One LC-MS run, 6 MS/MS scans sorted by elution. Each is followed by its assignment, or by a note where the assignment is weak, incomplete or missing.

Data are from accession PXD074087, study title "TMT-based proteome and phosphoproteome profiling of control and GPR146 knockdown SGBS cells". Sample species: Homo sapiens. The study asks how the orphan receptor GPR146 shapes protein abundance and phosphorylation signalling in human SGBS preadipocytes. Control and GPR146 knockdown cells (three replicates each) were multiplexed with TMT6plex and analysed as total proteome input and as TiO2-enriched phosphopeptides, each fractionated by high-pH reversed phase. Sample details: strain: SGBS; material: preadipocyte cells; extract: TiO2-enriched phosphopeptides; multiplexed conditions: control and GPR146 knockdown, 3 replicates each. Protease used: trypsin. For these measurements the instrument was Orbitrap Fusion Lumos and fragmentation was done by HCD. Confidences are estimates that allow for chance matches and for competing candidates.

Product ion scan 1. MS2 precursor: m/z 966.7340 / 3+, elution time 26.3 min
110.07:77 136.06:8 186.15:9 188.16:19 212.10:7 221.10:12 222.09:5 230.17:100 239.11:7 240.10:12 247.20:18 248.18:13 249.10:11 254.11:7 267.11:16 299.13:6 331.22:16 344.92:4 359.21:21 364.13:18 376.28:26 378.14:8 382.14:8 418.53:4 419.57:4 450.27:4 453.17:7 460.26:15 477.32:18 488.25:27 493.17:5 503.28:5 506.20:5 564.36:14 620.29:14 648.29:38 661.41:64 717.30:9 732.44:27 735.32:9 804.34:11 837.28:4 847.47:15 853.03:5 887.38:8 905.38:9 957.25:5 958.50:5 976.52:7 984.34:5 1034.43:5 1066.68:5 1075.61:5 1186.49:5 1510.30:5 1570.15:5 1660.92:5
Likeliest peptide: [TMT6plex]-EEC[Carbamidomethyl]SS[Phospho]TES[Phospho]TQQEHEDAPSTK[TMT6plex]
Estimated probability: 0.35
Could also be: [TMT6plex]-EEC[Carbamidomethyl]SST[Phospho]ES[Phospho]TQQEHEDAPSTK[TMT6plex] (prob. 0.20); [TMT6plex]-EEC[Carbamidomethyl]SS[Phospho]TEST[Phospho]QQEHEDAPSTK[TMT6plex] (prob. 0.20); [TMT6plex]-EEC[Carbamidomethyl]SST[Phospho]EST[Phospho]QQEHEDAPSTK[TMT6plex] (prob. 0.10)
The fragments leave the site open.
Protein match: Pleckstrin homology-like domain family B member 1 (PHLDB1, Q86UU1); Taxon: Homo sapiens; Observed mass: 2897.180 Da
Ions assigned (best match):
immonium H: 110.07
tag ion: 230.17
EH-CO internal: 239.11
EH-H2O internal: 249.10
EH internal: 267.11
a1: 331.22
b1: 359.21
HED-H2O internal: 364.13
y1: 376.28
HED internal: 382.14
HEDA internal: 453.17
a2: 460.26
y2: 477.32
b2: 488.25
y3: 564.36
a3: 620.29
b3: 648.29
y4: 661.41
b4-H2O: 717.30
y5: 732.44
b4: 735.32
b5-H3PO4: 804.34
y6: 847.47
b6-H3PO4: 905.38
y7-H2O: 958.50
y7: 976.52
b7-H3PO4: 1034.43

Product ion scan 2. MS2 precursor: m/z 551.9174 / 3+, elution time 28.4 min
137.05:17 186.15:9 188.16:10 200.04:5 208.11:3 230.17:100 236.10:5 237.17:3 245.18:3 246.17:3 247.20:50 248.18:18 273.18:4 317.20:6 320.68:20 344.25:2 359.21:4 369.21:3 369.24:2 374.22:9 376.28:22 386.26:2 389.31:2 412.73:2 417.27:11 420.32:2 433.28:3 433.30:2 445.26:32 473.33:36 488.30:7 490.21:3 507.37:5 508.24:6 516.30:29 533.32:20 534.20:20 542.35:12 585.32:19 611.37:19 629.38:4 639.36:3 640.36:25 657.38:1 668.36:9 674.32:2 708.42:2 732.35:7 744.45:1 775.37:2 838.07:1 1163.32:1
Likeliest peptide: [TMT6plex]-SGAAS[Phospho]M[Oxidation]PSS[Phospho]PK[TMT6plex]
Estimated probability: 0.90
Could also be: [TMT6plex]-SGAAS[Phospho]M[Oxidation]PS[Phospho]SPK[TMT6plex] (prob. 0.05)
The fragments leave the site open.
Mass error: +1.0 ppm; Protein match: Pleckstrin homology-like domain family B member 2 (PHLDB2, Q86SQ0); Taxon: Homo sapiens; Observed mass: 1652.730 Da
Ions assigned (best match):
tag ion: 230.17
y2^2: 237.17
b1: 317.20
b2: 374.22
y1: 376.28
a3: 417.27
b3: 445.26
y2: 473.33
a4: 488.30
b4: 516.30
y3-H3PO4: 542.35
b5-H3PO4: 585.32
y4-H3PO4: 629.38
b6-H3PO4: 732.35

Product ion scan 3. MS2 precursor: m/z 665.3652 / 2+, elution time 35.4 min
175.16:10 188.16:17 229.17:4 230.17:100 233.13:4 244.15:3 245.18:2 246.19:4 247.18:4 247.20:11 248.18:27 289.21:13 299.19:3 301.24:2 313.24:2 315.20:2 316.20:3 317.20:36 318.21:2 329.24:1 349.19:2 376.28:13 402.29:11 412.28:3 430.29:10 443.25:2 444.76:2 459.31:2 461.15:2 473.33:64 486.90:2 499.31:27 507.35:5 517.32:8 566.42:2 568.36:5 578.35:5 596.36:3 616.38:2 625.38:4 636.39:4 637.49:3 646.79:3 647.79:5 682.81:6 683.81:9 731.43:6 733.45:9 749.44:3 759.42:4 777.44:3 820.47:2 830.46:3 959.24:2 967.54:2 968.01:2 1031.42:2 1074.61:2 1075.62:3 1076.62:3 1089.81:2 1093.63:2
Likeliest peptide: [TMT6plex]-SIS[Phospho]PYPK[TMT6plex]
Estimated probability: 0.99
Could also be: none
Mass error: +0.9 ppm; Observed mass: 1328.716 Da
Ions assigned:
tag ion: 230.17
a1: 289.21
b1: 317.20
y1: 376.28
a2: 402.29
b2-H2O: 412.28
b2: 430.29
y2: 473.33
b3-H3PO4: 499.31
b4-H3PO4: 596.36
precursor-H3PO4^2: 616.38
y3: 636.39
y4: 733.45
b5-H3PO4: 759.42

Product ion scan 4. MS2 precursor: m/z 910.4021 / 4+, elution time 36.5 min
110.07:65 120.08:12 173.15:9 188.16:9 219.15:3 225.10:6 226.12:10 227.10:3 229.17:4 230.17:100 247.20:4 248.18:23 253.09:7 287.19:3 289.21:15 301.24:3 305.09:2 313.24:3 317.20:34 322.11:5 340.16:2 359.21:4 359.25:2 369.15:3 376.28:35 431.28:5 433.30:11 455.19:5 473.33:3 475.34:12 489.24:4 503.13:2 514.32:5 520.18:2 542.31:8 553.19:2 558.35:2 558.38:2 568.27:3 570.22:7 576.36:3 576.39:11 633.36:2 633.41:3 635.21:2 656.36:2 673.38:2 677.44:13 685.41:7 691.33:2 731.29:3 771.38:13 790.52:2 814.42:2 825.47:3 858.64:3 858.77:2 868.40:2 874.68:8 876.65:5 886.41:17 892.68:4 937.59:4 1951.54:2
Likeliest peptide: [TMT6plex]-SPQNDDHS[Phospho]DTDS[Phospho]EENRDNQQFLTTVK[TMT6plex]
Estimated probability: 0.45
Could also be: [TMT6plex]-SPQNDDHS[Phospho]DT[Phospho]DSEENRDNQQFLTTVK[TMT6plex] (prob. 0.30); [TMT6plex]-SPQNDDHSDT[Phospho]DS[Phospho]EENRDNQQFLTTVK[TMT6plex] (prob. 0.15)
The fragments leave the site open.
Protein match: Poly(ADP-ribose) glycohydrolase (PARG, Q86W56); Taxon: Homo sapiens; Observed mass: 3637.579 Da
Ions assigned (best match):
immonium H: 110.07
immonium F: 120.08
DH-CO internal: 225.10
PQ internal: 226.12
tag ion: 230.17
DH internal: 253.09
a1: 289.21
b1: 317.20
PQN internal: 340.16
y1-NH3: 359.25
y1: 376.28
PQND internal: 455.19
y2: 475.34
a3: 514.32
b3: 542.31
y3-H2O: 558.38
PQNDD internal: 570.22
y3: 576.39
b4: 656.36
y4: 677.44
b5: 771.38
y5: 790.52
b19^3: 858.64
b6-H2O: 868.40
b6: 886.41
y6: 937.59

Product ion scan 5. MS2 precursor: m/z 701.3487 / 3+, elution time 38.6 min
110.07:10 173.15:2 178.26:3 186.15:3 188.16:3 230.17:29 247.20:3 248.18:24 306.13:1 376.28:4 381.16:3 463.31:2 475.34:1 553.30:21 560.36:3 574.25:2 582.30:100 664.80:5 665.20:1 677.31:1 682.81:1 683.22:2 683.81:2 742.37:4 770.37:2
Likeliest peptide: [TMT6plex]-DM[Oxidation]QGLS[Phospho]LDAASQPSK[TMT6plex]
Estimated probability: 0.45
Could also be: [TMT6plex]-DM[Oxidation]QGLSLDAAS[Phospho]QPSK[TMT6plex] (prob. 0.45)
The fragments leave the site open.
Protein match: Multivesicular body subunit 12A (MVB12A, Q96EY5); Taxon: Homo sapiens; Observed mass: 2101.024 Da
Ions assigned (best match):
tag ion: 230.17
y1: 376.28
y2: 463.31
y3: 560.36
b4: 677.31

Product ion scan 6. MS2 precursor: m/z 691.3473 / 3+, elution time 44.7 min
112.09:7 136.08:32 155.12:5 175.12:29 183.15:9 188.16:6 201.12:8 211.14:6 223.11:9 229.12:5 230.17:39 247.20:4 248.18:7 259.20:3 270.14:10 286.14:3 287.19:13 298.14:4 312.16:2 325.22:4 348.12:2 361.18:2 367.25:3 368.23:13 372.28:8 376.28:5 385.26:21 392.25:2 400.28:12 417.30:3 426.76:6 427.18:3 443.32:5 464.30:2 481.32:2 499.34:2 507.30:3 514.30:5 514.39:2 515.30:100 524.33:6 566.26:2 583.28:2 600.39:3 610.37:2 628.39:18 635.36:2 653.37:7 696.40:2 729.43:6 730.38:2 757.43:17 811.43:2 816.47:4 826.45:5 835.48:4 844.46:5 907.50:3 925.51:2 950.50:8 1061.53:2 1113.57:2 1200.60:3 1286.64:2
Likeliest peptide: [TMT6plex]-GLDIESYDS[Phospho]LERPLR
Estimated probability: 0.99
Could also be: none
Mass error: +0.5 ppm; Protein match: Inactive tyrosine-protein kinase PEAK1 (PEAK1, Q9H792); Taxon: Homo sapiens; Observed mass: 2071.020 Da
Ions assigned:
immonium R-NH3: 112.09
immonium Y: 136.08
y1: 175.12
PL-CO internal: 183.15
LD-CO internal: 201.12
PL internal: 211.14
LD internal: 229.12
tag ion: 230.17
a1: 259.20
b1: 287.19
y3-H2O: 367.25
y3-NH3: 368.23
a2: 372.28
y3: 385.26
y6^2: 392.25
b2: 400.28
y7-H3PO4^2: 426.76
b3: 515.30
y4-NH3: 524.33
a4: 600.39
b4: 628.39
y5-NH3: 653.37
a5: 729.43
y12-H3PO4^2: 730.38
b5: 757.43
a6: 816.47
b6-H2O: 826.45
b6: 844.46